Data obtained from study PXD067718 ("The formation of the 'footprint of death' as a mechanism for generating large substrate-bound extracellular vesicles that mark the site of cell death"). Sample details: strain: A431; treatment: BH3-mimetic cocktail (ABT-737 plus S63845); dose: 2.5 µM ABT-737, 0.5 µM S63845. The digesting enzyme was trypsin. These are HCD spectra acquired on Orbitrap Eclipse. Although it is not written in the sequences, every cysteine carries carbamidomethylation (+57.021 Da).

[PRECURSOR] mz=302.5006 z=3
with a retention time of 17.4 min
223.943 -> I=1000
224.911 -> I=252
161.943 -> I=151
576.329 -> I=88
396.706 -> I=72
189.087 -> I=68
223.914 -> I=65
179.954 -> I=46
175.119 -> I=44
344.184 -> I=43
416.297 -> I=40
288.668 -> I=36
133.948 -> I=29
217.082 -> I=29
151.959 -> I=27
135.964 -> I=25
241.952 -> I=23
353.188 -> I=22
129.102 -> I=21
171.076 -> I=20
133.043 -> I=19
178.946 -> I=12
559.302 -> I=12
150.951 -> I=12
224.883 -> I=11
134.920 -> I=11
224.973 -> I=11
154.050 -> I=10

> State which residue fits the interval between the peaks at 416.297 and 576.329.
The match is cysteine (C) with carbamidomethylation: gap 160.032, residue mass 160.031.

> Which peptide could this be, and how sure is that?
LSECLKR (almost certain, 99%)

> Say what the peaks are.
576.329 = y4; 396.706 = y6^2; 175.119 = y1; 344.184 = y5-H2O^2; 416.297 = y3; 288.668 = y4^2; 353.188 = y5^2; 133.043 = imm C(cam); 559.302 = y4-NH3